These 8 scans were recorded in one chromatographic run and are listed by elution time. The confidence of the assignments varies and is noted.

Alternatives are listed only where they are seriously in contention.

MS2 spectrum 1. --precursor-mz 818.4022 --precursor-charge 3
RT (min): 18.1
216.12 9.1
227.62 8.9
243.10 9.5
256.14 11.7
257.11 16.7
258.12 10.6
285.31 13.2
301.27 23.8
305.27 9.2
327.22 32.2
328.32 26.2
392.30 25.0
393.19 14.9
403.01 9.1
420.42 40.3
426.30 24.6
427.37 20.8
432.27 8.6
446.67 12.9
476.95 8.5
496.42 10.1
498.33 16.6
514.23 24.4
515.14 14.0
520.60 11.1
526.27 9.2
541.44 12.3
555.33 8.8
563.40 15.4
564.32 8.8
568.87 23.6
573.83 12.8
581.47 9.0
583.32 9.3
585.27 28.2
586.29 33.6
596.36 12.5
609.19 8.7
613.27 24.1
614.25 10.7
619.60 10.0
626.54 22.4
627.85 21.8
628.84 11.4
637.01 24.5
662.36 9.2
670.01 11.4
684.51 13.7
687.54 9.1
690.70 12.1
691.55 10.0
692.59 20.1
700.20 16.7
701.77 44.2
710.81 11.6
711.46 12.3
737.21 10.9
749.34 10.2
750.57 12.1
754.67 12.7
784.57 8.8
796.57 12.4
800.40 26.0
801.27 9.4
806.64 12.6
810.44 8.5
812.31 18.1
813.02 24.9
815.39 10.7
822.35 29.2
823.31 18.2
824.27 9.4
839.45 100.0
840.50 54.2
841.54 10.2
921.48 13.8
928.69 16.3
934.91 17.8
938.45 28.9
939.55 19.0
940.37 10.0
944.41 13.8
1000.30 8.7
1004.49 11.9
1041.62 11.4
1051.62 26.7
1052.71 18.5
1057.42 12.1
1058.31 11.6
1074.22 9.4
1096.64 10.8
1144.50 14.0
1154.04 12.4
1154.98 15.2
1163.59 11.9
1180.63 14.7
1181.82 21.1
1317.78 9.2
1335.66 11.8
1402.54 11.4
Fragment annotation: 432.27 y4, 586.29 y6, 839.45 y8, 420.42 y8^2, 938.45 y9, 1051.62 y10, 1180.63 y11, 806.64 y15^2, 514.23 b4, 613.27 b5, 1057.42 b11, 1144.50 b12, 637.01 b13^2, 701.77 b14^2, 1096.64 b22^2, 243.10 y2-H2O, 921.48 y9-NH3, 1163.59 y11-NH3, 585.27 a5, 812.31 prec-H2O^3, 614.25 b5 M+1, 840.50 y8 M+1, 939.55 y9 M+1, 1052.71 y10 M+1
ID: QRNDVGGGGSESQELVPRPGGNNK picked at isotope +1
Reliability: 75%
Other candidates: QRNDVGGGGSESQ[Deamidated]ELVPRPGGNNK (10%)
The 1 Da shift has two readings: isotope or deamidation.
Protein's organism: Homo sapiens; Observed mass: 2452.185 Da (M+1 peak)

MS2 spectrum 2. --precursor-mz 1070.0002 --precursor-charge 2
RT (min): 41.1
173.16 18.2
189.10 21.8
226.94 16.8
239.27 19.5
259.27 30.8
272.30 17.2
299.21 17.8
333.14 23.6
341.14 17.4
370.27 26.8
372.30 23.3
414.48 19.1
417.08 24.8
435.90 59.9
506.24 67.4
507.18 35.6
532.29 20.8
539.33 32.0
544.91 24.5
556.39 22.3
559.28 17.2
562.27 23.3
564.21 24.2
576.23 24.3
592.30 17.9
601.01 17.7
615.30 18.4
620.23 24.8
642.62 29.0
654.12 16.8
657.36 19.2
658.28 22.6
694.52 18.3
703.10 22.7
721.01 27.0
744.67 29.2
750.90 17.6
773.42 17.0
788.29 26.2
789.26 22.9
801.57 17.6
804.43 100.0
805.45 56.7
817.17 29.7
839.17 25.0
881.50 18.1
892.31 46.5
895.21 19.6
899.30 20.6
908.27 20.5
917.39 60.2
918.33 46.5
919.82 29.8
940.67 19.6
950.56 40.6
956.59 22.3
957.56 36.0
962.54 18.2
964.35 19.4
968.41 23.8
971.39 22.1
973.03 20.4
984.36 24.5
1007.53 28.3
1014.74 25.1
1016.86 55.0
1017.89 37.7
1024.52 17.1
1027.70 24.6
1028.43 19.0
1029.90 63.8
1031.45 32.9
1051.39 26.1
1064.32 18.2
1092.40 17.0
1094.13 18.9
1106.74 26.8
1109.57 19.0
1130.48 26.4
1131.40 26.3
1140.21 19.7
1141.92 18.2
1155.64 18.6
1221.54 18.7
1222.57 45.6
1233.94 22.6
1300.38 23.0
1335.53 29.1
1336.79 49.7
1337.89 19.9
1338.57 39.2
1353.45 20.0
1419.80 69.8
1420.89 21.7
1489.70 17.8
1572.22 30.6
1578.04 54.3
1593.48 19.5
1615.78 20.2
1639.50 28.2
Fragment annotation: 620.23 y5, 1130.48 y10, 1419.80 y12, 1578.04 y14, 333.14 b3, 562.27 b5, 1221.54 b11, 417.08 b4-NH3, 1615.78 b15-NH3, 1420.89 y12 M+1
ID: GM[Oxidation]QTQSAEC[Carbamidomethyl]LVIGQIAC[Carbamidomethyl]Q[Deamidated]K
Reliability: 98%
Backbone bonds with an ion: 6 of 18; Protein's organism: Homo sapiens; Observed mass: 2137.986 Da

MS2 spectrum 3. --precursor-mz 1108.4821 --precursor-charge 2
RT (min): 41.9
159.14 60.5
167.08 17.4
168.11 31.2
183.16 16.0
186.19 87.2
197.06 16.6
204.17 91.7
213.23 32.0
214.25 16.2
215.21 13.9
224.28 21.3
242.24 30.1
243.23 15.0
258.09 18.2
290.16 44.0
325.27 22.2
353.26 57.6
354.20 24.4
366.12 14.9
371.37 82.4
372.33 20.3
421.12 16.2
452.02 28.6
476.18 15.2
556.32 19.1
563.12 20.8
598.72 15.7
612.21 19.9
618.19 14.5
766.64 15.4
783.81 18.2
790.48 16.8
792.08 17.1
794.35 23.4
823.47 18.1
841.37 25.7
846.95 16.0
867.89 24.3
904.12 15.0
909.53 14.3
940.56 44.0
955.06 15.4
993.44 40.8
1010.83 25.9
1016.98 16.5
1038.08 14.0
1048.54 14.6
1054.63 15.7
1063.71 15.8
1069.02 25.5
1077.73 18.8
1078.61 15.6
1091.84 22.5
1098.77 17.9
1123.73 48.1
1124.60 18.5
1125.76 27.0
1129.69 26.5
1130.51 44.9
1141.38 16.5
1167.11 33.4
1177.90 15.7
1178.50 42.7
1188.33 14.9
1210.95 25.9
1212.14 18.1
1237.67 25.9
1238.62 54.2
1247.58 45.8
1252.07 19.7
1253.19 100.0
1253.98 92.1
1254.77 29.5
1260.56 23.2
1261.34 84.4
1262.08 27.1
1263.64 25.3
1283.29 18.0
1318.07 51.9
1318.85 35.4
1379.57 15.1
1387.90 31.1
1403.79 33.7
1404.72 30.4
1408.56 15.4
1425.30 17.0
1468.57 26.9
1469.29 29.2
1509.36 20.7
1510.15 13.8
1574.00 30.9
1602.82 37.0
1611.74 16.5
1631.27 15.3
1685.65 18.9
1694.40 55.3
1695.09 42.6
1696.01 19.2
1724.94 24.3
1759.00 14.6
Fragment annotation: no ion series assigned
ID: no reliable match
Observed mass: 2214.950 Da

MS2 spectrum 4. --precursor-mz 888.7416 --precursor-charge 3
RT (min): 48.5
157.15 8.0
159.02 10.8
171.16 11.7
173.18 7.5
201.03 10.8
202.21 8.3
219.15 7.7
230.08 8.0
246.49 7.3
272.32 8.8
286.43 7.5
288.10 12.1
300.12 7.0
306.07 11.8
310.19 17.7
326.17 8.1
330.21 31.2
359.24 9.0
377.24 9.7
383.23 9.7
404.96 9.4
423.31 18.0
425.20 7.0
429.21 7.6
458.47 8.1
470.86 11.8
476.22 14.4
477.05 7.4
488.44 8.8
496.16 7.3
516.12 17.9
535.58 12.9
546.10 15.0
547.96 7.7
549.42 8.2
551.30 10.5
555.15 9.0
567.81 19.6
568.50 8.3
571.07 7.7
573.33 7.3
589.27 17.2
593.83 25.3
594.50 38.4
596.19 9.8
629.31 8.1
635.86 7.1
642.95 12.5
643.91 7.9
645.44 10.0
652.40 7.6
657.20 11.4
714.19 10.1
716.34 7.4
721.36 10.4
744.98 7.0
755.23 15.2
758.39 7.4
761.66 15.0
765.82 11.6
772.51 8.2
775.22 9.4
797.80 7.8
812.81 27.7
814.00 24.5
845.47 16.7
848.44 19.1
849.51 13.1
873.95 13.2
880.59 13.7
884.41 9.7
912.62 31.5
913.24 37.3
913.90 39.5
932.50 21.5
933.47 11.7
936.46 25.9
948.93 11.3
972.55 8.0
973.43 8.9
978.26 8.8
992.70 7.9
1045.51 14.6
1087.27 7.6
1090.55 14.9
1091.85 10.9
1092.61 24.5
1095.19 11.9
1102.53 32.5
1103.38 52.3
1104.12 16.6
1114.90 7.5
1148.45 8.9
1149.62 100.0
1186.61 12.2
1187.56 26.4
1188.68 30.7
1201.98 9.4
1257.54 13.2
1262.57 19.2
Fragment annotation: 310.19 y2, 423.31 y3, 758.39 y6, 845.47 y7, 932.50 y8, 1045.51 y9, 1102.53 y10, 716.34 y13^2, 219.15 b2, 306.07 b3, 377.24 b4, 476.22 b5, 589.27 b6, 288.10 b3-H2O, 772.51 b15-H2O^2, 721.36 a7, 933.47 y8 M+1
ID: AM[Oxidation]SAVLC[Carbamidomethyl]C[Carbamidomethyl]GPVADNVGLSSDGYLYK picked at isotope +1
Reliability: 75%
Other candidates: AM[Oxidation]SAVLC[Carbamidomethyl]C[Carbamidomethyl]GPVADN[Deamidated]VGLSSDGYLYK (10%)
The 1 Da shift has two readings: isotope or deamidation.
Protein's organism: Homo sapiens; Observed mass: 2663.203 Da (M+1 peak)

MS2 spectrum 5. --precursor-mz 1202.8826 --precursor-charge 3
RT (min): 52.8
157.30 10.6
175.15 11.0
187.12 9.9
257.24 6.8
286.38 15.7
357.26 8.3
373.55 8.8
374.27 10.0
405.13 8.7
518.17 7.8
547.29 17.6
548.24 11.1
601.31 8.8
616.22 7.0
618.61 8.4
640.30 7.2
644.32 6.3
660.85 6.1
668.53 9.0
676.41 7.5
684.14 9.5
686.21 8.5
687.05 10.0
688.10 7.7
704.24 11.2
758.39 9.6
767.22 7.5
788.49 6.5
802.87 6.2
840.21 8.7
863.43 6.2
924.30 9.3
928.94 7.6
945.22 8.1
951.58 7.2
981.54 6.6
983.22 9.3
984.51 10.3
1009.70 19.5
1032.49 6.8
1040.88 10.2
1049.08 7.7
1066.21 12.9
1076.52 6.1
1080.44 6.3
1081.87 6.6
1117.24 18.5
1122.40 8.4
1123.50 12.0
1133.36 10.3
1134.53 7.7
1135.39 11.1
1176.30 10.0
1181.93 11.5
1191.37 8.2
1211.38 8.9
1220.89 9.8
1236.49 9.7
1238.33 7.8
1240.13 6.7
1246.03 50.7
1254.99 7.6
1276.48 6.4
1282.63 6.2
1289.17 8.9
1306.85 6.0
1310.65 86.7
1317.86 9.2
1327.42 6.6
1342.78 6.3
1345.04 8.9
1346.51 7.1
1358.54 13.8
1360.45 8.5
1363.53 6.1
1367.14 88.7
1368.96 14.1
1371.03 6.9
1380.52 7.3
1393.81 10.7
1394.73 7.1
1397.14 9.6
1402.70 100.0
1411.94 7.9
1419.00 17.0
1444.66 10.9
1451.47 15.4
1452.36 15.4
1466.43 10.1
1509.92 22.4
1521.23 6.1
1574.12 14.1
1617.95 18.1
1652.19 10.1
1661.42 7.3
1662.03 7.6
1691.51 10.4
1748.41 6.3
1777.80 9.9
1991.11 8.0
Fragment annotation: 175.15 y1, 547.29 y5, 1122.40 y10, 1117.24 y19^2, 1181.93 y20^2, 1246.03 y21^2, 1310.65 y22^2, 1367.14 y23^2, 1402.70 y24^2, 1509.92 y26^2, 1574.12 y27^2, 1617.95 y28^2, 1661.42 y29^2, 187.12 b4^2, 704.24 b7, 644.32 y6-H2O, 1393.81 y24-H2O^2, 686.21 b7-H2O, 1282.63 b23-H2O^2, 157.30 b2 or y1-H2O
ID: VGESSEDVALEEETIYEN[Deamidated]EGFRPYAEDTLSAR
Reliability: 35%
Observed mass: 3605.626 Da

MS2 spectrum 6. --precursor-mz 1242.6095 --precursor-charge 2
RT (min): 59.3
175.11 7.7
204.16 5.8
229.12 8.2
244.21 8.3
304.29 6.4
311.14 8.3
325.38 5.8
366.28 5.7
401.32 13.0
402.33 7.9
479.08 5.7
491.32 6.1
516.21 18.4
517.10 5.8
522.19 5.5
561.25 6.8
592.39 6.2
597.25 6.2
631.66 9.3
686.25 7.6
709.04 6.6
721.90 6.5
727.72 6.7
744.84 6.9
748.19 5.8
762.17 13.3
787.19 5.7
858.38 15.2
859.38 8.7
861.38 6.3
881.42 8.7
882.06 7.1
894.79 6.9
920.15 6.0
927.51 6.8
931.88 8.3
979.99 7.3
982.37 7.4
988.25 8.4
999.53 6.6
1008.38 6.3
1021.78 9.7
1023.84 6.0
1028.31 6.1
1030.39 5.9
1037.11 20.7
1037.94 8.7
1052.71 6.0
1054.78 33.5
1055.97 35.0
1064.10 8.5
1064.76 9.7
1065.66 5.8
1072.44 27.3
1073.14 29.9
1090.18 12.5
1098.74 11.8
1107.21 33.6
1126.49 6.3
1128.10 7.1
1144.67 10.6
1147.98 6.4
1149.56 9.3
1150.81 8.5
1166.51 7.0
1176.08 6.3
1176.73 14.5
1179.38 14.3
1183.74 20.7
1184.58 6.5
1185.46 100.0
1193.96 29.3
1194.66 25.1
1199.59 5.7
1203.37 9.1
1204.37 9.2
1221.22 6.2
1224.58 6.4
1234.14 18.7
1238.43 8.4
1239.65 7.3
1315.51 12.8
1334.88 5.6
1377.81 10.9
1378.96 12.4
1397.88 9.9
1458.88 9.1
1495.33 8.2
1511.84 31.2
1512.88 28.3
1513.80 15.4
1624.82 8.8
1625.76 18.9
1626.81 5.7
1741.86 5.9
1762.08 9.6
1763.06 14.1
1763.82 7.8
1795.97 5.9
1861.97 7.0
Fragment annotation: 175.11 y1, 401.32 y3, 516.21 y4, 858.38 y7, 1054.78 y9, 1183.74 y10, 1397.88 y12, 1511.84 y13, 1624.82 y14, 1762.08 y15, 881.42 y15^2, 988.25 y17^2, 1072.44 y19^2, 1166.51 y10-NH3, 244.21 b3-H3PO4, 1193.96 prec-H3PO4^2, 517.10 y4 M+1, 859.38 y7 M+1, 1184.58 y10 M+1, 1512.88 y13 M+1
ID: S[Phospho]SSAPNVHINTIEPVNIDDLIR
Reliability: 80%
Other candidates: SSS[Phospho]APNVHINTIEPVNIDDLIR (15%)
The fragments leave the site open.
Protein's organism: Homo sapiens; Observed mass: 2483.204 Da

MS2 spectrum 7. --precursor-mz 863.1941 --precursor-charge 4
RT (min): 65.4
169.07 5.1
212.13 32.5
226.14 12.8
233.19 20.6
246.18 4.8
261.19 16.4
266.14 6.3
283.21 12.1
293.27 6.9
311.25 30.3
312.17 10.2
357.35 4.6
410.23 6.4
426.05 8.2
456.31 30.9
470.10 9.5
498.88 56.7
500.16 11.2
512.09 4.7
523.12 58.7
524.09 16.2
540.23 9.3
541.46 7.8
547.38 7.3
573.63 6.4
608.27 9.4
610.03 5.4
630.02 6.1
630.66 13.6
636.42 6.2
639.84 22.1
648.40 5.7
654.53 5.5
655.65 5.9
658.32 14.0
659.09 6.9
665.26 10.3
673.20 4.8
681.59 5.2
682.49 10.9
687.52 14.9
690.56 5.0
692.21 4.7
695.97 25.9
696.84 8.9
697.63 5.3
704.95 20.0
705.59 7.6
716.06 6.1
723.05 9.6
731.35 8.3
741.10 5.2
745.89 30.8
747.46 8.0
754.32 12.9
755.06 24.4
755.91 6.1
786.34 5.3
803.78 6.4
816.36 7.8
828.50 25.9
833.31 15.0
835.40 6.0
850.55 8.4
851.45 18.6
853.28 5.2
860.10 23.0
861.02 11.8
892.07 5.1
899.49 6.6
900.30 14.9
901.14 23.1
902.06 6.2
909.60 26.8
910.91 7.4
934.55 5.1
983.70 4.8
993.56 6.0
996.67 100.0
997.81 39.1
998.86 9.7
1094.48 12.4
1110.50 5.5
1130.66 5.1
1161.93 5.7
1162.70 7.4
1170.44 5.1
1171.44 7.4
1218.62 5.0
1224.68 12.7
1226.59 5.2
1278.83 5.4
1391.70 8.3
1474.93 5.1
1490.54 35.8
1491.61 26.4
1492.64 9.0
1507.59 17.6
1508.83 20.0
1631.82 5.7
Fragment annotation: 246.18 y2, 456.31 y4, 658.32 y6, 828.50 y8, 899.49 y9, 996.67 y10, 1224.68 y12, 1631.82 y15, 283.21 b3, 648.40 b12^2, 704.95 b13^2, 1507.59 b14, 860.10 b16^2, 909.60 b17^2, 169.07 b2-NH3, 266.14 b3-NH3, 500.16 b5-NH3, 1094.48 b10-NH3, 1391.70 b13-NH3, 498.88 b9^2 or y10^2, 754.32 b14^2 or y7-NH3, 997.81 y10 M+1
ID: QGPPHINHDDPSLVPNVPYFDLPAGLMAPLVK picked at isotope +1
Reliability: 70%
Other candidates: QGPPHINHDDPSLVPN[Deamidated]VPYFDLPAGLMAPLVK (10%)
The 1 Da shift has two readings: isotope or deamidation.
Observed mass: 3448.747 Da (M+1 peak)

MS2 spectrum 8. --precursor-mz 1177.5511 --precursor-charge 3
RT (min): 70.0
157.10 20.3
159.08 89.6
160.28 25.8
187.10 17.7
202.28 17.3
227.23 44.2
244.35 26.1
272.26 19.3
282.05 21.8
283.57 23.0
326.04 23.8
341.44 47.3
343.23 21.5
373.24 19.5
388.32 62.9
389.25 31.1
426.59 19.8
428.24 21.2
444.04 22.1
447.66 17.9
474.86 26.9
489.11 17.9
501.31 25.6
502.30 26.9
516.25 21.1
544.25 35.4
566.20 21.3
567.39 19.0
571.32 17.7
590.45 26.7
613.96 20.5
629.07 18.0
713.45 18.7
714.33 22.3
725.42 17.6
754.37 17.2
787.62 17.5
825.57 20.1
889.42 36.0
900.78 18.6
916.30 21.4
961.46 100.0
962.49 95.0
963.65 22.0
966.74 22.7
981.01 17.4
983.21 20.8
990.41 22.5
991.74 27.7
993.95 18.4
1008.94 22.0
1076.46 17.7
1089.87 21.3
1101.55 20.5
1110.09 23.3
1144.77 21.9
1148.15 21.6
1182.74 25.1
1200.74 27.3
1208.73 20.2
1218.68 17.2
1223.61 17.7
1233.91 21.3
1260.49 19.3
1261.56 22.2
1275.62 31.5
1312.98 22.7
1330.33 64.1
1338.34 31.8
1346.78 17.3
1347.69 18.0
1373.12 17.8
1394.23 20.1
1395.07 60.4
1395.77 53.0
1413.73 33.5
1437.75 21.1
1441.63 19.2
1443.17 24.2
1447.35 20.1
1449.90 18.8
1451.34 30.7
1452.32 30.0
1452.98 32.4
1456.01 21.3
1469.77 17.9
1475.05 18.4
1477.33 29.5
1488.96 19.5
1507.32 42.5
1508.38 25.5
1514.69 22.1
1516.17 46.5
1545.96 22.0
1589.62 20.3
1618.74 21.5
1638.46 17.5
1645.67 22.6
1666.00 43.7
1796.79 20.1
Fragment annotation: 961.46 y8, 1260.49 y11, 1110.09 y19^2, 1338.34 y23^2, 1395.07 y24^2, 1451.34 y25^2, 1516.17 y26^2, 202.28 b2, 388.32 b3, 501.31 b4, 1200.74 b20^2, 516.25 y4-H2O, 725.42 b6-NH3, 159.08 immonium W
ID: NSWIQIIQDTIN[Deamidated]TLNRDEDEGIPSENEEEK
Reliability: 15%
Other candidates: NSWIQIIQDTINTLN[Deamidated]RDEDEGIPSENEEEK (10%); NSWIQIIQDTINTLNRDEDEGIPSEN[Deamidated]EEEK (10%); NSWIQIIQ[Deamidated]DTINTLNRDEDEGIPSENEEEK (5%)
The fragments leave the site open.
Observed mass: 3529.631 Da

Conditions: Species in the dataset: Homo sapiens and Human coronavirus OC43. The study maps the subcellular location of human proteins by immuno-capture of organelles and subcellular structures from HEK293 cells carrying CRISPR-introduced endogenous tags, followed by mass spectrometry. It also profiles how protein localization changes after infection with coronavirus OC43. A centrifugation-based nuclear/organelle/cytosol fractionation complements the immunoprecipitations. Recorded for this sample: strain: HEK293; material: cells. For digestion, trypsin was used. Which instrument and fragmentation? Orbitrap Fusion Lumos and HCD. Fragment m/z values are accurate only to about 0.5.